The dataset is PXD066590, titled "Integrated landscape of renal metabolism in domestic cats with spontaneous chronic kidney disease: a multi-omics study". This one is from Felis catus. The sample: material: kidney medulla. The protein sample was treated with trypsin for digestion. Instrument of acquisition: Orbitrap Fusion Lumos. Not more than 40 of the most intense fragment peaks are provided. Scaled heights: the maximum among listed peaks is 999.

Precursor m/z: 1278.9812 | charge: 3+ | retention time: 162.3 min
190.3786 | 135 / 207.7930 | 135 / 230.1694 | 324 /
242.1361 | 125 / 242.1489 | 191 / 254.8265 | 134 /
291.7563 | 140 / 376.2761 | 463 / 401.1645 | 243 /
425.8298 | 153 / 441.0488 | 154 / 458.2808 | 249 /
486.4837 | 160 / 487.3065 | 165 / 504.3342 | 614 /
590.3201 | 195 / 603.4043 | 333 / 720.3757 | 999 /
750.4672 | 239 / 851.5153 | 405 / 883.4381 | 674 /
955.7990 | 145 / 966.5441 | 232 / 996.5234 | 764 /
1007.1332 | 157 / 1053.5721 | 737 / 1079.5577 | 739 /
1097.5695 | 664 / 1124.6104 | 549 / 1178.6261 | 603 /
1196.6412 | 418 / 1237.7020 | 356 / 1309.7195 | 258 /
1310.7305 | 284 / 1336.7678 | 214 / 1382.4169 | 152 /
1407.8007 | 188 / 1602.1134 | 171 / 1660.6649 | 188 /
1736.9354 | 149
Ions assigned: 376.28 [y(1)], 504.33 [y(2)], 603.40 [y(3)], 750.47 [y(4)], 851.52 [y(5)], 966.54 [y(6)], 1053.57 [y(7)], 1124.61 [y(8)], 1237.70 [y(9)], 1336.77 [y(10)], 1407.80 [y(11)], 458.28 [b(2)], 720.38 [b(4)], 883.44 [b(5)], 996.52 [b(6)], 1097.57 [b(7)], 1196.64 [b(8)], 1309.72 [b(9)], 487.31 [y(2)-NH3], 1079.56 [b(7)-H2O], 1178.63 [b(8)-H2O], 242.15 [int. LQ], 401.16 [int. PTSD], 230.17 [intact tag], 1310.73 [b(9) iso1]
Interpretation: [+229.1629]-EVFDYLTVLQC[+57.0215]C[+57.0215]PTSDGAAAAVLASDTFVQK[+229.1629]
Posterior probability: 99%
Modified residues: a TMT 6/10/11-plex tag on the N-terminus, carbamidomethylation on C11, carbamidomethylation on C12 and a TMT 6/10/11-plex tag on K31 | Elemental formula: C164[13C]8H270N38[15N]2O54S2 | Precursor mass error: -1.1 ppm | Share of listed intensity explained: 83% | Bonds covered: 18 of 30 | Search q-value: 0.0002 | Protein match: Sterol carrier protein 2 (SCP2, A0ABI7ZBT2) | Protein positions: 232-262 | Taxon: Felis catus | Neutral mass: 3833.922 Da